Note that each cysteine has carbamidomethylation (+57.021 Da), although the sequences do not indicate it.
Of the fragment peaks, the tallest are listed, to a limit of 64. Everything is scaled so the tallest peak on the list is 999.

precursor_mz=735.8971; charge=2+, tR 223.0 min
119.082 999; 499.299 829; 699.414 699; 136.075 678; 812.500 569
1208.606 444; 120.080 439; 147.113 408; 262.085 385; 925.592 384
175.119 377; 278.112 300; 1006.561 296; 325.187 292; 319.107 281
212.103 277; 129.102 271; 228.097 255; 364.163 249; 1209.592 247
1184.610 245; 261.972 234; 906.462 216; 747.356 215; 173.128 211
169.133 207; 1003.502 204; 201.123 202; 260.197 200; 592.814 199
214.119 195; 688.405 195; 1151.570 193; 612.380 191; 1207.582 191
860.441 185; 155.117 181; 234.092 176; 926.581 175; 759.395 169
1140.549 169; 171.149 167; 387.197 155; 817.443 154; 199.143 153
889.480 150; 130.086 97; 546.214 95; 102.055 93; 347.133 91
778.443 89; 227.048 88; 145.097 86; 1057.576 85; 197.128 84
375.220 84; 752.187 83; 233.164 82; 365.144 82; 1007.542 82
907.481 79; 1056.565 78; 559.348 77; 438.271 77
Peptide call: TSNNELISIPNLR (confident, 99%)
Theoretical neutral mass: 1469.7838 Da
Precursor mass error: -2.8 ppm
Bond coverage: 6 of 12
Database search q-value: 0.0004
Source protein: Uncharacterized protein (TRIADDRAFT_55382, B3RUR3)
Observed mass: 1469.780 Da
Assignments: {"imm E": 102.055, "y1": 175.119, "int IPN": 325.187, "int IPNL": 438.271, "y4": 499.299, "b5": 546.214, "y5": 612.380, "y6": 699.414, "y7": 812.500, "y8": 925.592}

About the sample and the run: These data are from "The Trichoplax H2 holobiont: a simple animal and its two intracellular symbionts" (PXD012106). The sample analysed here came from Trichoplax sp. H2. Conditions of this sample: material: whole animals. The enzyme used for digestion was trypsin. Mass spectrometer: Q Exactive. Fragmentation method: HCD.